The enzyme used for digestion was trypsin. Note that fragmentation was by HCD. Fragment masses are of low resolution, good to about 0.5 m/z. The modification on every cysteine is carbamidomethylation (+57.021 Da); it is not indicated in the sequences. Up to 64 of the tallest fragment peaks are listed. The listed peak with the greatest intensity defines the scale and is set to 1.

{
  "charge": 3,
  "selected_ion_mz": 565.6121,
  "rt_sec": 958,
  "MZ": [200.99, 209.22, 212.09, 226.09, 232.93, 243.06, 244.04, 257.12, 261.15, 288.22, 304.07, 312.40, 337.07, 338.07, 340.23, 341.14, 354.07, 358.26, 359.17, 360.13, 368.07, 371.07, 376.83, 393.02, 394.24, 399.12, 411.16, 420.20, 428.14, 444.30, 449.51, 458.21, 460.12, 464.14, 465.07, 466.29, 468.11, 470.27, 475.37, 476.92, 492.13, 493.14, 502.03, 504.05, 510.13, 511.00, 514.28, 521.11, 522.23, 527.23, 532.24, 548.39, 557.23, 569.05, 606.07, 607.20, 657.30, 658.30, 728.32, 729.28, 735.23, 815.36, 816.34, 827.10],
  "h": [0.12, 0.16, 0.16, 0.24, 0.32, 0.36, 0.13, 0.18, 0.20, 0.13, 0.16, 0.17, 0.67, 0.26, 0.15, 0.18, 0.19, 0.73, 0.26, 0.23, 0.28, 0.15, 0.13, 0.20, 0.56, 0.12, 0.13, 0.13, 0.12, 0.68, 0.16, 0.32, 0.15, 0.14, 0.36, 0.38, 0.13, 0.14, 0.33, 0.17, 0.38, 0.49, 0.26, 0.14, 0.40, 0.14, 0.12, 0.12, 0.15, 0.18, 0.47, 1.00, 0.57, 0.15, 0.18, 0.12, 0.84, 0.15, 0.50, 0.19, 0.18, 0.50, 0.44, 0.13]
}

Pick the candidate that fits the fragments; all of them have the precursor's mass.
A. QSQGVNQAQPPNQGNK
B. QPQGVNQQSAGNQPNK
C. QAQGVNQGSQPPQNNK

B fits best.

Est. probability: 0.99
Labelled peaks: 226.09 b2 | 261.15 y2 | 341.14 y3-NH3 | 354.07 b3 | 358.26 y3 | 359.17 y3 13C | 411.16 b4 | 475.37 b9-H2O(2+) | 510.13 b5 | 511.00 b5 13C | 548.39 b11(2+) | 657.30 y6 | 658.30 y6 13C | 728.32 y7 | 729.28 y7 13C | 735.23 y14(2+) or b7-NH3 | 815.36 y8